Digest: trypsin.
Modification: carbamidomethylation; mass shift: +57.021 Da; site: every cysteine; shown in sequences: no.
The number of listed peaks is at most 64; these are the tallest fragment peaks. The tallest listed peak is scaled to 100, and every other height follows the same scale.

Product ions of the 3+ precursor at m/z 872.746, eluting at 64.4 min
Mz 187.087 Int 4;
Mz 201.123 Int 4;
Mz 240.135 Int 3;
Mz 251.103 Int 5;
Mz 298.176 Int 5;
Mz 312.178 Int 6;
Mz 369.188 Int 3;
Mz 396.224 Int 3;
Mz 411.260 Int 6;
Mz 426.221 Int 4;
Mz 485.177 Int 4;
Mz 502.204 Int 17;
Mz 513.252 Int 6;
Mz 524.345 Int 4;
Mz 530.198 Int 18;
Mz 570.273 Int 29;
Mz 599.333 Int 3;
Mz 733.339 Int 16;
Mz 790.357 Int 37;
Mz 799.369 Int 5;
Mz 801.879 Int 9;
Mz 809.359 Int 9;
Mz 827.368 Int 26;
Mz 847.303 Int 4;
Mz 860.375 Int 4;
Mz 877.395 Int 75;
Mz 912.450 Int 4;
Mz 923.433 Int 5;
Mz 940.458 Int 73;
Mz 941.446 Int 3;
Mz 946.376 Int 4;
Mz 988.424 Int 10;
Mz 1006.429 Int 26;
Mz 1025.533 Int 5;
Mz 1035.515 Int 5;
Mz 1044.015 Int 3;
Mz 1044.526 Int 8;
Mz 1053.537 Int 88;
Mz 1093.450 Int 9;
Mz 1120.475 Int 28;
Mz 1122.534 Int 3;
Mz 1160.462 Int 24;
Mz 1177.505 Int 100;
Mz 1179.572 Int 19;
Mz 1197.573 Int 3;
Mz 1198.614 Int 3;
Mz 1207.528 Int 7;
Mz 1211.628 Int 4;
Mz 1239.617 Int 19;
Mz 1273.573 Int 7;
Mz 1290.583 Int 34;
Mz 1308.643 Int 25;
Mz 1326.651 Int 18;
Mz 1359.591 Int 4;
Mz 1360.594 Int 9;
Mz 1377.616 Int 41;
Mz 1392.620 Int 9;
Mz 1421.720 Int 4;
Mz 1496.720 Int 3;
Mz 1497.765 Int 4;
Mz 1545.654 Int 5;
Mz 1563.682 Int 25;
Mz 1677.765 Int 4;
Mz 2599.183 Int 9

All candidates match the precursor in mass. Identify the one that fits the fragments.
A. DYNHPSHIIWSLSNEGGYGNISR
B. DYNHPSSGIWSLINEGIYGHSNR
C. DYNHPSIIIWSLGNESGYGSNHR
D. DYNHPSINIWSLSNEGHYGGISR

It is C, DYNHPSIIIWSLGNESGYGSNHR. Matching b and y ions: 2 for A, 5 for B, 20 for C and 3 for D.

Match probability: 0.99
Fragment ions:
201.123,internal-SI
251.103,a2
298.176,internal-PSI
312.178,y2
411.260,internal-PSII
426.221,y3
502.204,a4
513.252,y4
524.345,internal-PSIII
530.198,b4
570.273,y5
733.339,y6
790.357,y7
799.369,a7
809.359,b7-H2O
827.368,b7
860.375,y8-NH3
877.395,y8
923.433,b8-NH3
940.458,b8
988.424,y9-H2O
1006.429,y9
1035.515,b9-H2O
1044.015,y19++
1044.526,y19++ 13C
1053.537,b9
1120.475,y10
1160.462,y11-NH3
1177.505,y11
1211.628,a10
1239.617,b10
1273.573,y12-NH3
1290.583,y12
1308.643,b11-H2O
1326.651,b11
1359.591,y13-H2O
1360.594,y13-NH3
1377.616,y13
1421.720,b12-H2O
1563.682,y14